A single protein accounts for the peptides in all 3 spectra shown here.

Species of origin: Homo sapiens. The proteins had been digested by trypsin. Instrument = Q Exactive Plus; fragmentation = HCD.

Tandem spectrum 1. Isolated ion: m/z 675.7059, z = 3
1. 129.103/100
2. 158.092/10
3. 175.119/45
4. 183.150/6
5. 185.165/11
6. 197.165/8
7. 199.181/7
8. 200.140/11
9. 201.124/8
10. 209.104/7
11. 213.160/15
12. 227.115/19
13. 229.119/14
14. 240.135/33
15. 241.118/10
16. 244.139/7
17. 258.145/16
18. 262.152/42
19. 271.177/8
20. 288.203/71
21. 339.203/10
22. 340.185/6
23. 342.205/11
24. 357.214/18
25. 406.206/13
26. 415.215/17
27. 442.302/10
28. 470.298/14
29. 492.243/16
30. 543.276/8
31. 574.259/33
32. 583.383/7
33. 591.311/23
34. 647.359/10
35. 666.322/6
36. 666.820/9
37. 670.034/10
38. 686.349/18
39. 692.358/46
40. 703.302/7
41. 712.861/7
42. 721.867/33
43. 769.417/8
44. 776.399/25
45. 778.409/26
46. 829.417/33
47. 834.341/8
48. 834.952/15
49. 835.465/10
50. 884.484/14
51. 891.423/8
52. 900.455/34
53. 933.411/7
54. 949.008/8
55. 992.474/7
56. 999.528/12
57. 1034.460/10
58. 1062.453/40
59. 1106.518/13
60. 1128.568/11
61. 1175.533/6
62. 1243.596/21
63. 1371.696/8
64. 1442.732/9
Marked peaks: y1-NH3 (158.092), y1 (175.119), internal VI-CO (185.165), internal AK (200.140), internal TV (201.124), internal AH (209.104), internal VI (213.160), internal EV (229.119), b2-H2O (240.135), b2-NH3 (241.118), y2-H2O (244.139), b2 (258.145), y2 (262.152), b3-H2O (339.203), b3-NH3 (340.185), internal EVI (342.205), b3 (357.214), y7-H2O++ (406.206), y7++ (415.215), a4 (442.302), b4 (470.298), y4 (492.243), b5 (583.383), y5 (591.311), p-NH3+++ (670.034), y12++ (686.349), y6 (692.358), y13-H2O++ (712.861), y13++ (721.867), y14++ (778.409), y7 (829.417), y15++ (834.952), y16++ (884.484), y8 (900.455), y17++ (949.008), y9 (999.528), y10 (1128.568), y11 (1243.596), y12 (1371.696), y13 (1442.732)
Hits:
1. KEVIIAKDEVAHTVTESR 0.99

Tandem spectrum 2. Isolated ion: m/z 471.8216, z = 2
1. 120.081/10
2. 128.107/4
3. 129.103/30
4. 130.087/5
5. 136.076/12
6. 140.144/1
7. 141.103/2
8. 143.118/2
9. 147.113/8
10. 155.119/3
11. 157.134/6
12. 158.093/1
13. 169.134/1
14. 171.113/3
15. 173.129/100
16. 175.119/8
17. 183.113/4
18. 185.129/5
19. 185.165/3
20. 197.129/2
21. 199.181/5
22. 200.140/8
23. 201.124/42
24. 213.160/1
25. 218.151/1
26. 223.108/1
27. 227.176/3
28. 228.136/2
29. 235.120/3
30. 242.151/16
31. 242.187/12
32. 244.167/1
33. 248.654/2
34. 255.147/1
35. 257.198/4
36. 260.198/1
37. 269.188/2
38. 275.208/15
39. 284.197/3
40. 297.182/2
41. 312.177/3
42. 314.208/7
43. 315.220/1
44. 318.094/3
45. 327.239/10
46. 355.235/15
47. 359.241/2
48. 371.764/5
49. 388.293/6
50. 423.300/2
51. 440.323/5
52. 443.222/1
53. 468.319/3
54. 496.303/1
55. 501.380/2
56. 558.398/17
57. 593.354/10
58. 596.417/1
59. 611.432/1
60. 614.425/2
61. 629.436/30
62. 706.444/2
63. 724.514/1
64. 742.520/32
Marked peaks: y1-H2O (129.103), y1-NH3 (130.087), internal GL-CO (143.118), y1 (147.113), internal LA-CO (157.134), internal GL (171.113), a2 (173.129), b2-H2O (183.113), internal LA (185.129), internal LL-CO (199.181), b2 (201.124), internal LL (227.176), internal LAG (242.151), internal LK (242.187), y2-H2O (257.198), y2 (275.208), internal GLL (284.197), b3 (314.208), y6++ (315.220), internal LLAG (355.235), y7++ (371.764), y3 (388.293), y4 (501.380), y5 (558.398), y6 (629.436), y7 (742.520)
Hits:
1. SLLAGLLKK 0.99

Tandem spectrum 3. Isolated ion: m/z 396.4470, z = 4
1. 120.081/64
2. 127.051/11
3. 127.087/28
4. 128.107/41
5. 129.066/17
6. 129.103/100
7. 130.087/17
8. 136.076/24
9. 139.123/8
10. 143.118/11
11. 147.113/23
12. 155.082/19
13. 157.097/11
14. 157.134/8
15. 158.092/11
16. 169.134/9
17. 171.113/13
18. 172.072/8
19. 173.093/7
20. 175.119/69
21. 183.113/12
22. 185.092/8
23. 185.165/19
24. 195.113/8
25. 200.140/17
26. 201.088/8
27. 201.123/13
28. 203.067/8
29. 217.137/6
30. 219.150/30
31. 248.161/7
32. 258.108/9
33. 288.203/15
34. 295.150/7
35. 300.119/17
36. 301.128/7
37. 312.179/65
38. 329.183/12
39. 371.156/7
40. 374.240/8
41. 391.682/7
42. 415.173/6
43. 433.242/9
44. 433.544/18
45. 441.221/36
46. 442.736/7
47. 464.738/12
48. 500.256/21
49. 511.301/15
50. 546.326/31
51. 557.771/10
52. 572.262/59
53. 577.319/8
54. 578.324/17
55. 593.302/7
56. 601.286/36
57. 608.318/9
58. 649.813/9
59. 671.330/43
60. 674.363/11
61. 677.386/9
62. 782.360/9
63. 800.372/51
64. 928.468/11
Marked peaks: internal GP-CO (127.087), a2 (143.118), internal GP (155.082), internal PS-CO (157.097), y1-NH3 (158.092), b2 (171.113), internal GGG (172.072), y1 (175.119), internal PS (185.092), a3 (200.140), internal SD (203.067), y2-NH3 (295.150), internal PSD (300.119), y2 (312.179), internal AKE (329.183), internal PSDA (371.156), y6-H2O++ (391.682), y11+++ (433.544), y3 (441.221), y7++ (464.738), y8++ (500.256), y9++ (557.771), y4 (572.262), y10++ (601.286), y11++ (649.813), y5 (671.330), y6-H2O (782.360), y6 (800.372), y7 (928.468)
Hits:
1. LGGGPSDAKEVMEHR 0.99

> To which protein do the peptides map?
RAC-beta serine/threonine-protein kinase (AKT2, P31751).

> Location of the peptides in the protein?
KEVIIAKDEVAHTVTESR (185-202), SLLAGLLKK (379-387), LGGGPSDAKEVMEHR (393-407).

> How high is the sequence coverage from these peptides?
9% (42 of 481 residues).